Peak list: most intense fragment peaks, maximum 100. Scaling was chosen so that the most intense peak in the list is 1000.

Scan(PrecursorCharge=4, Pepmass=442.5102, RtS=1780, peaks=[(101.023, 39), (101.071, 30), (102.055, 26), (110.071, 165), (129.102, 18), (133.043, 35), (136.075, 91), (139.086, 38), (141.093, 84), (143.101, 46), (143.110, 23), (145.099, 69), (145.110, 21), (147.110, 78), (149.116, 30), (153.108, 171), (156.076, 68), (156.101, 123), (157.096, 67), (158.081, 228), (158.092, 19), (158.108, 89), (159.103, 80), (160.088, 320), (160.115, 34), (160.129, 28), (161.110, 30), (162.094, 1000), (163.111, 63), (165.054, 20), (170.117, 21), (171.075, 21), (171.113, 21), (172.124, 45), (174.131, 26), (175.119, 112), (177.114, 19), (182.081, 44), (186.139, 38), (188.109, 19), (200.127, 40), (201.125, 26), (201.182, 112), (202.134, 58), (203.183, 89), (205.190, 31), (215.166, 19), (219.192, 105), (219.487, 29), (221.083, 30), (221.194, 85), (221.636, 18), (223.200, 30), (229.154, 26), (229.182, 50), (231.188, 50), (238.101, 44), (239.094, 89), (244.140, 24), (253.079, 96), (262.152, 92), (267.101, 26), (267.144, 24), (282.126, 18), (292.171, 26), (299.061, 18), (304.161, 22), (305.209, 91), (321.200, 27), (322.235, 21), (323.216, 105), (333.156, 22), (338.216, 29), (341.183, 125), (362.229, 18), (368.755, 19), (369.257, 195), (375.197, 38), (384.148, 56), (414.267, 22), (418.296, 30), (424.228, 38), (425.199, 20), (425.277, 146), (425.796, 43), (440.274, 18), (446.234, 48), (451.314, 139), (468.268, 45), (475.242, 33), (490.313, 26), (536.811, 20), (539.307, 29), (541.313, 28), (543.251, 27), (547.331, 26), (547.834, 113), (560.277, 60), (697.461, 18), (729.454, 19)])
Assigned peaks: 102.055 -> immonium E, 158.092 -> y1-NH3, 175.119 -> y1, 304.161 -> y2, 305.209 -> cleaved tag, 369.257 -> b1^2, 375.197 -> y3, 425.796 -> b2^2, 446.234 -> y4, 543.251 -> y5-NH3, 547.834 -> b4^2, 560.277 -> y5
First choice: [iTRAQ8plex]-K[iTRAQ8plex]LEDINAAER [90%]
Mods: an iTRAQ 8-plex tag on the N-terminus and an iTRAQ 8-plex tag on K1 | Formula: C62[13C]14H131N21[15N]2O24 | Theoretical neutral mass: 1766.0148 Da | Mass error: -1.7 ppm | Intensity explained: 12% | Precursor neutral mass: 1766.012 Da | Stretches of unproven order: E3-D4

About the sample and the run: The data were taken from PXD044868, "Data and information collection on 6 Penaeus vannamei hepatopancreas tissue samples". The sample under study is from Penaeus vannamei. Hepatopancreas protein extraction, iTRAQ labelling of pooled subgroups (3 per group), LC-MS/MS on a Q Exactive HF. Sample details: material: hepatopancreas; treatment: white spot syndrome virus infection; time: 12 h post infection. The proteins underwent trypsin digestion. The spectra were recorded on Q Exactive HF.